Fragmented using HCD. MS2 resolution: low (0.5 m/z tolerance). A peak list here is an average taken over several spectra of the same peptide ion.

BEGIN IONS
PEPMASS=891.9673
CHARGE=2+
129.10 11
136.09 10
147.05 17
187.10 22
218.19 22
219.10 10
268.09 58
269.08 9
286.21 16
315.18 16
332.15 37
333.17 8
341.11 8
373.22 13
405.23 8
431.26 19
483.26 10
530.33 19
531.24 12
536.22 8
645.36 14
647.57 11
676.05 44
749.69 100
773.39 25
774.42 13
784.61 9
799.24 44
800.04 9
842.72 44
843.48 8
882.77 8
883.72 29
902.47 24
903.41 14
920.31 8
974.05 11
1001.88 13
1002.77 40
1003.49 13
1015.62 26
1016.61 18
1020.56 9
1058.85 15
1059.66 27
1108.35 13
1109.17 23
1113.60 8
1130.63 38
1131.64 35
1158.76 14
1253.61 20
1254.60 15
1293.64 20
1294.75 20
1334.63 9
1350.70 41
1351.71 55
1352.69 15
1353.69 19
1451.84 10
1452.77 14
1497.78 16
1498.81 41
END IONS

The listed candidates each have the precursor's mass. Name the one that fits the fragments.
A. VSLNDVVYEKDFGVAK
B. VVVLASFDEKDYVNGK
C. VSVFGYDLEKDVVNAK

Option C: VSVFGYDLEKDVVNAK. b and y ion matches: 6 for A, 2 for B and 23 for C.

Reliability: almost certain
Marked peaks: y1-18 129.10; immonium Y 136.09; y1 147.05; b2 187.10; y2 218.19; b3-18 268.09; b3 286.21; y3-17 315.18; y3 332.15; a4 405.23; y4 431.26; y5 530.33; y6 645.36; y11^2 647.57; y12^2 676.05; y13^2 749.69; y7 773.39; y7 isotope 774.42; y14^2 799.24; y15^2 842.72; parent-18^2 882.77; y8 902.47; y8 isotope 903.41; y9 1015.62; y9 isotope 1016.61; y10-17 1113.60; y10 1130.63; b11 1253.61; b11 isotope 1254.60; y11 1293.64; y11 isotope 1294.75; b12-18 1334.63; y12 1350.70; b12 1352.69; b13 1451.84; y13 1497.78